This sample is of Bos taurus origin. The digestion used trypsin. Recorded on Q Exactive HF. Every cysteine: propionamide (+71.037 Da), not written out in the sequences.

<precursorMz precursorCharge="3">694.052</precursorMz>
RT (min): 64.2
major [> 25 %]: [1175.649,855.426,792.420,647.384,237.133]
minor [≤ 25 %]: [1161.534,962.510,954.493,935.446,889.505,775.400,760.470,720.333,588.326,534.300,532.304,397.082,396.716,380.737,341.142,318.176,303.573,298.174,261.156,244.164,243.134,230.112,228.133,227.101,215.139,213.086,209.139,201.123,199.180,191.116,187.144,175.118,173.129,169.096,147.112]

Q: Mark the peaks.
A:
792.420,y_7
237.133,b_2
1175.649,b_11
647.384,b_6
209.139,a_2
147.112,y_1
532.304,y_5
173.129,SL-CO internal
760.470,b_7
889.505,b_8
318.176,y_3
775.400,y_7-NH3
201.123,SL internal
588.326,b_11 2+
243.134,LE internal
187.144,TL-CO internal
228.133,LN internal
396.716,y_7 2+
230.112,TQ internal
534.300,b_5
215.139,TL internal
380.737,b_7 2+
298.174,PSL internal

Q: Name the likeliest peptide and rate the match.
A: HVPSLILETQGIPYTLNGK (99%)